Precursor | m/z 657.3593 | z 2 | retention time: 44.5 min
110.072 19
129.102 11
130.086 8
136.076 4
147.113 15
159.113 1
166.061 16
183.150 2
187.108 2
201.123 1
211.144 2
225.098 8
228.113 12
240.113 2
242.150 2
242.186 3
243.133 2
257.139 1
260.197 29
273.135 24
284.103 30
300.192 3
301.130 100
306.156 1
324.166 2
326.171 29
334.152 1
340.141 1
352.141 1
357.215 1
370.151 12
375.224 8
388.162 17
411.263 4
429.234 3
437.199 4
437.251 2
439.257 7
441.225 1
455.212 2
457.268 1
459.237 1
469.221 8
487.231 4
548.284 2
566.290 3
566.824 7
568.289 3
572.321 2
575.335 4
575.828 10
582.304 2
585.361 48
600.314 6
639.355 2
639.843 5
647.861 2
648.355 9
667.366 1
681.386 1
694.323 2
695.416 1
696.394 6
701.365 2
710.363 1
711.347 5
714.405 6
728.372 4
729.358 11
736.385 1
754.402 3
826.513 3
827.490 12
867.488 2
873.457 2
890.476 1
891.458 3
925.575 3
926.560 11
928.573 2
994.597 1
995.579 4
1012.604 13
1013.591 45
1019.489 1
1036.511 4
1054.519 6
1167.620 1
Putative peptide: YHSVLQ(+0.98)PLDIK (0.99)
Monoisotopic mass: 1312.7027 Da
Mass error: +1.0 ppm
Backbone bonds with an ion: 9 of 10
Protein: D-amino-acid oxidase (DAO, P14920)
Location: 23-33
Protein's organism: Homo sapiens
Order not shown by the fragments: P7-L8
Peak annotations: 147.113 (y(1)); 260.197 (y(2)); 375.224 (y(3)); 585.361 (y(5)); 714.405 (y(6)); 827.490 (y(7)); 926.560 (y(8)); 1013.591 (y(9)); 575.828 (y(10)²⁺); 301.130 (b(2)); 388.162 (b(3)); 487.231 (b(4)); 600.314 (b(5)); 729.358 (b(6)); 1054.519 (b(9)); 129.102 (y(1)-H2O); 130.086 (y(1)-NH3); 242.186 (y(2)-H2O); 357.215 (y(3)-H2O); 696.394 (y(6)-H2O); 995.579 (y(9)-H2O); 566.824 (y(10)-H2O²⁺); 370.151 (b(3)-H2O); 469.221 (b(4)-H2O); 582.304 (b(5)-H2O); 711.347 (b(6)-H2O); 1036.511 (b(9)-H2O); 273.135 (a(2)); 459.237 (a(4)); 572.321 (a(5)); 701.365 (a(6)); 648.355 (p-H2O²⁺); 159.113 (int(SV-CO)); 183.150 (int(PL-CO)); 187.108 (int(SV)); 211.144 (int(PL)); 225.098 (int(HS)); 243.133 (int(LQ(+0.98))); 300.192 (int(SVL)); 306.156 (int(HSV-H2O)); 324.166 (int(HSV)); 326.171 (int(PLD)); 429.234 (int(SVLQ(+0.98))); 437.251 (int(HSVL)); 439.257 (int(VLQ(+0.98)P)); 455.212 (int(Q(+0.98)PLD)); 110.072 (Imm-H); 136.076 (Imm-Y)

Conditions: Sample: Homo sapiens. Proteins were proteolysed with trypsin. For these spectra the fragmentation method was HCD.